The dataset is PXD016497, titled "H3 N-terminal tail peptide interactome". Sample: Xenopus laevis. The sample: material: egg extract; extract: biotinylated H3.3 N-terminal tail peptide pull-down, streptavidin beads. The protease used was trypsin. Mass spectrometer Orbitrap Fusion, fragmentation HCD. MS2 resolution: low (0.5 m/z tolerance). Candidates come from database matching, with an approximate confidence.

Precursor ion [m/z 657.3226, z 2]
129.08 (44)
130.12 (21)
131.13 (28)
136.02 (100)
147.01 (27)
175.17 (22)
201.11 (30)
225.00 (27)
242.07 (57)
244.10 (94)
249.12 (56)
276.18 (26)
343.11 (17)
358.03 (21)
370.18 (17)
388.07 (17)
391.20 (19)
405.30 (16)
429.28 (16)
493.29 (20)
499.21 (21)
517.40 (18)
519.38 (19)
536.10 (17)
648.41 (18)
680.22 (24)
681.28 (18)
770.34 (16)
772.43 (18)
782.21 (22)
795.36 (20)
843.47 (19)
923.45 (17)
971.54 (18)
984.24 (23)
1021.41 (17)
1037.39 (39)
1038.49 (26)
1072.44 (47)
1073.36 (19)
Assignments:
147.01 → y(1)
388.07 → y(3)
517.40 → y(4)
680.22 → y(5)
795.36 → y(6)
923.45 → y(7)
1037.39 → y(8)
391.20 → b(3)
129.08 → y(1)-H2O
242.07 → y(2)-H2O
370.18 → y(3)-H2O
499.21 → y(4)-H2O
249.12 → a(2)
519.38 → y(8)++ or b(4)
648.41 → precursor-H2O++
1038.49 → y(8) iso1
Sequence: YLNQDYEQLK [99%]
Modifications: none | Chemical formula: C59H88N14O20 | Theoretical neutral mass: 1312.6299 Da | Precursor error: +0.5 ppm | Intensity explained: 39% | Bond coverage: 7 of 9 | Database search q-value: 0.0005